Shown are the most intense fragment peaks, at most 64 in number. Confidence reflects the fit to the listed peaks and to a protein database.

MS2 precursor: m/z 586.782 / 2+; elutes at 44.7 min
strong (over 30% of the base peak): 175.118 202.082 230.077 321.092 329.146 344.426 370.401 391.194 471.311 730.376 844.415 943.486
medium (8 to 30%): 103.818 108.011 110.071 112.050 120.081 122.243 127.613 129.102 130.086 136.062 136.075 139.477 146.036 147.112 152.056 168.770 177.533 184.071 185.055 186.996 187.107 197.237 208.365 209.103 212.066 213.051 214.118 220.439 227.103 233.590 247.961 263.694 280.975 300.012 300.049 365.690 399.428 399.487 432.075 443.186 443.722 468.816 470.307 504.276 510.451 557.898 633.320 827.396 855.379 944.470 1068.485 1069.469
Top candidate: NDVNPEITDR
ID confidence: 99%
PTMs: none
Matched intensity: 39%
Backbone bonds with an ion: 7 of 9
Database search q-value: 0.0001
Observed mass: 1171.549 Da
Fragment ions:
b2	230.077
y7	844.415
y6	730.376
y1	175.118
y8	943.486
a2	202.082
b3	329.146
y3	391.194
y4	504.276
y6^2	365.690
y7-NH3	827.396
b4	443.186
y5	633.320
b2-NH3	213.051
b2-H2O	212.066

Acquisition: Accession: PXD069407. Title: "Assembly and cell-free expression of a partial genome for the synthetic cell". Experimental condition: material: cell-free expression reaction (PURE system); time: 16 h at 37 °C; extract: tryptic digest. Protein cleavage by trypsin. Data acquired on Q Exactive.